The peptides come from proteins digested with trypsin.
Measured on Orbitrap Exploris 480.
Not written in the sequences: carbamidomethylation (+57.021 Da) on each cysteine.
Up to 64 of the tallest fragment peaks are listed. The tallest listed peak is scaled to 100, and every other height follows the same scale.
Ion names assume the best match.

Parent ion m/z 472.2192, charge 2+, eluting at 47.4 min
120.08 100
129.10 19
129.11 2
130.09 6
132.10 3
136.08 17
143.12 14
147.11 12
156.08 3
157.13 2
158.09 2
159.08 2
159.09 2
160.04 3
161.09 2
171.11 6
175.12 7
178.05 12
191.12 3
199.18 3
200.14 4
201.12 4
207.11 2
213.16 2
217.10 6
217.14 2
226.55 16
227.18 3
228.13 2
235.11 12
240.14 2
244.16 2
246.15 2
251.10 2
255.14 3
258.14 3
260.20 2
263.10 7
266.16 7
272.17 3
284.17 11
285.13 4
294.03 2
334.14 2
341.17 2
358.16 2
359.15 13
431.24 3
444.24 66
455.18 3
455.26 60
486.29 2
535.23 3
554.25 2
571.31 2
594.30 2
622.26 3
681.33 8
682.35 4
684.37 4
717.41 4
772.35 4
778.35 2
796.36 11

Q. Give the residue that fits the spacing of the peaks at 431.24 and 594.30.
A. That is a gap of 163.06, so it matches tyrosine (Y) (residue mass 163.06).

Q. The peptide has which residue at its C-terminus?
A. K, that is, lysine.

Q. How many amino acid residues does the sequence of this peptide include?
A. 7 amino acid residues.

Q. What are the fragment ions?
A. y(1) +K 147.11, y(2) +H 284.17, y(3) +F 431.24, y(4) +Y 594.30, y(5) +S 681.33, y(5) 2+ 341.17, y(6) +D 796.36, b(2) +FD 263.10, y(1)-H2O 129.10, y(1)-NH3 130.09, y(2)-H2O 266.16, y(6)-H2O 778.35, a(2) 235.11, int. SYFH 535.23, imm F 120.08, imm Y 136.08

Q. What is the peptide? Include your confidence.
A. FDSYFHK - 0.99

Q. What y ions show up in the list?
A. y1, y2, y3, y4, y5 and y6.

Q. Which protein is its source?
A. Peptidase family protein (Ferpe_1936, H9UEP2), residues 152 to 158.

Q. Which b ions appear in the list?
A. b2.

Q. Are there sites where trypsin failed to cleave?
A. No, none.